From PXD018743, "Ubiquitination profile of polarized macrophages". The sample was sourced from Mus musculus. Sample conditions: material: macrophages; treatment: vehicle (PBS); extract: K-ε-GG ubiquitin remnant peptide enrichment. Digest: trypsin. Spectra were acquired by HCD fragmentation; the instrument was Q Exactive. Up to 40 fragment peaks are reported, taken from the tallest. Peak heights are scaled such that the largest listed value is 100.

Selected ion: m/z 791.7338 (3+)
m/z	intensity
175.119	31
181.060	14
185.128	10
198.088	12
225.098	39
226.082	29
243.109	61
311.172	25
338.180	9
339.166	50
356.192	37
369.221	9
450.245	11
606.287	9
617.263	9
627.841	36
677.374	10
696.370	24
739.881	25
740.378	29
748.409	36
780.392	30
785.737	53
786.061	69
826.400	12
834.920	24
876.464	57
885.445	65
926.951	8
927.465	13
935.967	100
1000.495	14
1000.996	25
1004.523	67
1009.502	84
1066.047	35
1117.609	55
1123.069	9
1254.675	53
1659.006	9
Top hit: QNLFTTW(+3.99)SHHLQQANIQFR
ID confidence: 90%
Monoisotopic mass: 2372.1774 Da
Precursor error: +0.9 ppm
Intensity explained: 90%
Fragment assignments:
| m/z | ion |
|---|---|
| 935.967 | y15++ |
| 1009.502 | y16++ |
| 786.061 | prec-NH3+++ |
| 1004.523 | y8 |
| 885.445 | y14++ |
| 243.109 | b2 |
| 876.464 | y7 |
| 1117.609 | y9 |
| 785.737 | prec-H2O+++ |
| 1254.675 | y10 |
| 339.166 | b3-NH3 |
| 225.098 | b2-H2O |
| 356.192 | b3 |
| 627.841 | y10++ |
| 748.409 | y6 |
| 1066.047 | y17++ |
| 175.119 | y1 |
| 226.082 | b2-NH3 |
| 740.378 | y12++ 13C |
| 739.881 | y12++ |
| 1000.996 | y16-NH3++ |
| 834.920 | y13++ |
| 696.370 | y11++ |
| 1000.495 | y16-H2O++ |
| 927.465 | y15-NH3++ |
| 826.400 | y13-NH3++ |
| 450.245 | y3 |
| 677.374 | y5 |
| 338.180 | b3-H2O |
| 1123.069 | y18++ |
| 926.951 | y15-H2O++ |